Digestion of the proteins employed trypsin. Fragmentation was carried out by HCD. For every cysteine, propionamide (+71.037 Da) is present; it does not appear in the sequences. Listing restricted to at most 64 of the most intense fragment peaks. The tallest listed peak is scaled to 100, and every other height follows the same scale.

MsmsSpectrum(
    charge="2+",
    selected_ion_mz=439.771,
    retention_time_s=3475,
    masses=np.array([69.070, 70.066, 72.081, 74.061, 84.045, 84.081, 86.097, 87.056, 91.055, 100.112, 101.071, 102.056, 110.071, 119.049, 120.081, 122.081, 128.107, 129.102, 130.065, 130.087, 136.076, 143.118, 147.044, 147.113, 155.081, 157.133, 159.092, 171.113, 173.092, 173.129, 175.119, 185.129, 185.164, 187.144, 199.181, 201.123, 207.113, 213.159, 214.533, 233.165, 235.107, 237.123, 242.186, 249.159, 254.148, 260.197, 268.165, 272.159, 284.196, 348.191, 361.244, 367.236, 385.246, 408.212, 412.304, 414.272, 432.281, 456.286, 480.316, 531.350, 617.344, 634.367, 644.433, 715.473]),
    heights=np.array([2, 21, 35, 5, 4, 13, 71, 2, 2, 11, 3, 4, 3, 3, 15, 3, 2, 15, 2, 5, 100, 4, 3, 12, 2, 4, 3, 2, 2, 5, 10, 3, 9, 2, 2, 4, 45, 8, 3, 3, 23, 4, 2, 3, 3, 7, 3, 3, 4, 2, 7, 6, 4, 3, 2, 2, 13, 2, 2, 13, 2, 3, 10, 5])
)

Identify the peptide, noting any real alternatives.
* YAIVATLK (prob. 99%)

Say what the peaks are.
- 136.076: imm. Y
- 86.097: imm. L/I
- 207.113: a2
- 72.081: imm. V
- 235.107: b2
- 129.102: y1-H2O
- 84.081: imm. K-NH3
- 531.350: y5
- 432.281: y4
- 147.113: y1
- 644.433: y6
- 185.164: internal IV-CO
- 213.159: internal IV
- 361.244: y3
- 260.197: y2
- 74.061: imm. T
- 715.473: y7
- 130.087: y1-NH3
- 385.246: internal IVAT
- 284.196: internal AIV
- 143.118: internal VA-CO
- 157.133: internal AI-CO
- 185.129: internal AI
- 272.159: internal VAT
- 254.148: internal VAT-H2O
- 171.113: internal VA
- 155.081: internal AT-H2O
- 173.092: internal AT
- 414.272: y4-H2O
- 348.191: b3
- 242.186: y2-H2O

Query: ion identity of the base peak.
Peak at m/z 136.076, assigned imm. Y: the immonium ion of tyrosine.

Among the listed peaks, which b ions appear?
b2 and b3.

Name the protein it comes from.
Proteasome subunit alpha type (PANT1444_LOCUS8122, A0A7S0EGJ9, Phaeocystis antarctica), residues 50 to 57; number of other genes with the same peptide: 1.